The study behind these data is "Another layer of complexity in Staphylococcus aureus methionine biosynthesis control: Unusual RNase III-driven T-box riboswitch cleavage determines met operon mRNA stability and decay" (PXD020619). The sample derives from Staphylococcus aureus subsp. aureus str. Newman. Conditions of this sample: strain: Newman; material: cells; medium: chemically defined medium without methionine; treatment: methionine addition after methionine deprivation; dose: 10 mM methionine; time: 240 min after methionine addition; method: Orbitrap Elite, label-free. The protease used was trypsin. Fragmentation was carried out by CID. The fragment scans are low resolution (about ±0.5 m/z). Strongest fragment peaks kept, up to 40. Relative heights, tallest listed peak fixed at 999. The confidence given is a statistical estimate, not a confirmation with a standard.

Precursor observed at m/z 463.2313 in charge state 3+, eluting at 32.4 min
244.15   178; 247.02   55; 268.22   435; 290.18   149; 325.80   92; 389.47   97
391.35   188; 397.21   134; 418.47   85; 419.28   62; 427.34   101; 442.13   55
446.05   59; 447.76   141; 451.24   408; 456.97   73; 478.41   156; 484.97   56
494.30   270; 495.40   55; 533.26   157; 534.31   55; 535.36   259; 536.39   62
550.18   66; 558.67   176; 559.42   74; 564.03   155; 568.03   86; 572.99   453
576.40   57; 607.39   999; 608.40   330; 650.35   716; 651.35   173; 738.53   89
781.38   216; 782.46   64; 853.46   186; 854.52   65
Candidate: [-17.0265]-QREPLMDGPHPK, 0.99
Formula: C60H94N18O18S
Intensity explained: 76%
Bond coverage: 8 of 11
Species: Staphylococcus aureus
Precursor neutral mass: 1386.672 Da
Fragment ions: 244.15 y2, 268.22 b2, 325.80 y6^2, 391.35 y7^2, 397.21 b3, 418.47 b7-18^2, 427.34 b7^2, 447.76 y8^2, 478.41 y4, 494.30 b4, 535.36 y5, 536.39 y5 isotope, 564.03 b10-18^2, 572.99 b10^2, 607.39 b5, 608.40 b5 isotope, 650.35 y6, 651.35 y6 isotope, 738.53 b6, 781.38 y7, 782.46 y7 isotope, 853.46 b7, 854.52 b7 isotope